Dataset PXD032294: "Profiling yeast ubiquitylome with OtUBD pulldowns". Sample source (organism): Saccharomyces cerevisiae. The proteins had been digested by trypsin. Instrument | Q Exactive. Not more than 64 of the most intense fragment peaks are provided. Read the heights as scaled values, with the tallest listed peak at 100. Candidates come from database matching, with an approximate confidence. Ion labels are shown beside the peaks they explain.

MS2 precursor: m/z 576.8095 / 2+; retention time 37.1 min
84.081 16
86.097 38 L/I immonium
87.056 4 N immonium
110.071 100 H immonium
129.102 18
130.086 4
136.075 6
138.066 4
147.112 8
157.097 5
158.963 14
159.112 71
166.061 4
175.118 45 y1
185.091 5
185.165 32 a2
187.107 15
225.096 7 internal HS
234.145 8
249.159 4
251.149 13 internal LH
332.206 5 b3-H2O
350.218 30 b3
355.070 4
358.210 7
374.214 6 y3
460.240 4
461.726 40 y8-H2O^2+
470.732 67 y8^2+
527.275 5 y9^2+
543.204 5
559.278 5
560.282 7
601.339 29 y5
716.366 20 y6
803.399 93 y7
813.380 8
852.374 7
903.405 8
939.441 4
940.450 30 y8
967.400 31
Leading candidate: VLHSDNIAQR (confident, 99%)
PTMs: none
Molecular formula: C48H81N17O16
Mass error: -0.2 ppm
Bonds covered: 7 of 9
Precursor neutral mass: 1151.604 Da
Order not shown by the fragments: N6-I7, A8-Q9